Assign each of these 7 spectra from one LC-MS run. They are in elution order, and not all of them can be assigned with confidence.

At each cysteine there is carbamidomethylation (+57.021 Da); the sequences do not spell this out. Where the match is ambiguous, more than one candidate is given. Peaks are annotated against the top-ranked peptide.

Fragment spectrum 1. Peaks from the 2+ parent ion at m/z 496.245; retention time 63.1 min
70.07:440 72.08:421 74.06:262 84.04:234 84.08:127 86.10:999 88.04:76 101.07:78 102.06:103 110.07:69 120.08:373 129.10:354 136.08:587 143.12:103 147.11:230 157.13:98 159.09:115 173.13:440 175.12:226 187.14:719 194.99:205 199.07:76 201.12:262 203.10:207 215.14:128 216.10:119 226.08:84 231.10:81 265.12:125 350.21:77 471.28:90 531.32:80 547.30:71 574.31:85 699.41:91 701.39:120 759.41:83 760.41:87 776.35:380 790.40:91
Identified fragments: nothing assigned
Match: unidentified

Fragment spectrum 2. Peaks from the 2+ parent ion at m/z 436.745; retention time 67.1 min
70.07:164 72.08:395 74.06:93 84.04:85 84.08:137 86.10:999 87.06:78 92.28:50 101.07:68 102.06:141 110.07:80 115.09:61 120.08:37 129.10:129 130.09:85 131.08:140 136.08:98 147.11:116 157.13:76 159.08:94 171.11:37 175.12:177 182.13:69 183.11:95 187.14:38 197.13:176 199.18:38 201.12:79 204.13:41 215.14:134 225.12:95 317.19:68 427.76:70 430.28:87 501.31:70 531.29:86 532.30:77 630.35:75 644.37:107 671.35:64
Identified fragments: nothing assigned
Match: none found

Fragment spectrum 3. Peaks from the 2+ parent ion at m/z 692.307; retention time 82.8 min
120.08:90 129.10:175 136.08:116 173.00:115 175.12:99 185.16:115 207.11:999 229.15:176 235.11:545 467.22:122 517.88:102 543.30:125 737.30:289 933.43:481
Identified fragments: {"737.30": "y(6)", "933.43": "y(8) +PV", "467.22": "y(8)++", "235.11": "b(2) +SF", "129.10": "y(1)-H2O", "207.11": "a(2)", "120.08": "immonium F"}
Match: SFTDPVTAEECK
Est. probability: 80%

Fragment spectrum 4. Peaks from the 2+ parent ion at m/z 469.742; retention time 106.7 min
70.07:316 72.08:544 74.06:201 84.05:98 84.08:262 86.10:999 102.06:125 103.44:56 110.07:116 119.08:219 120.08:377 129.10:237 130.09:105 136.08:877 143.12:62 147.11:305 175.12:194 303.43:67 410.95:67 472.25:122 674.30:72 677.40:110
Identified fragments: nothing assigned
Match: unknown

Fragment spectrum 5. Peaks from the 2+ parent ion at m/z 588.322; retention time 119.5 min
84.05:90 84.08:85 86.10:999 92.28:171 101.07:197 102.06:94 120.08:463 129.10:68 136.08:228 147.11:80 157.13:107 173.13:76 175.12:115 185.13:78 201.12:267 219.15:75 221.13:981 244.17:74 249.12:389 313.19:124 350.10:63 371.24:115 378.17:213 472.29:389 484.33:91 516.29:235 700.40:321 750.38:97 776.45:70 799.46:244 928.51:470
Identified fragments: nothing assigned
Match: no confident match
Several fragments fit a peptide of similar m/z: TFEVSELPVR, 2+, precursor 588.82. Ions: y(1) 175.12, b(2) 249.12, y(3) 371.24, b(3) 378.17, y(4) 484.33, y(6) 700.40, y(7) 799.46, y(8) 928.51

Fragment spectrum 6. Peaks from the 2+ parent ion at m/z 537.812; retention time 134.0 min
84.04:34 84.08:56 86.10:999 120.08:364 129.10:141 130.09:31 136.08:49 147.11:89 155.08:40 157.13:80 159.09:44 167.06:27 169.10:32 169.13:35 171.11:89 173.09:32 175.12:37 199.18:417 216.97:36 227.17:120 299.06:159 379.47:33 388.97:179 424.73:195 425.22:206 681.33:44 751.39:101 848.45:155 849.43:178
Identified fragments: nothing assigned
Match: not identified

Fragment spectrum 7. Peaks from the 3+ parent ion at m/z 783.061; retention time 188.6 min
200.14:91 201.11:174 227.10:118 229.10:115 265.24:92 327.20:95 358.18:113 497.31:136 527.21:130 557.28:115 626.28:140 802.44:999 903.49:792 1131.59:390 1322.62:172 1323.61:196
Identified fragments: nothing assigned
Match: no confident match

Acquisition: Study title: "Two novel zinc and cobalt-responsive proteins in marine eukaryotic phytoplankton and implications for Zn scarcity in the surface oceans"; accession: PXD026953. The peptides result from digestion with trypsin. Note that the instrument was Q Exactive.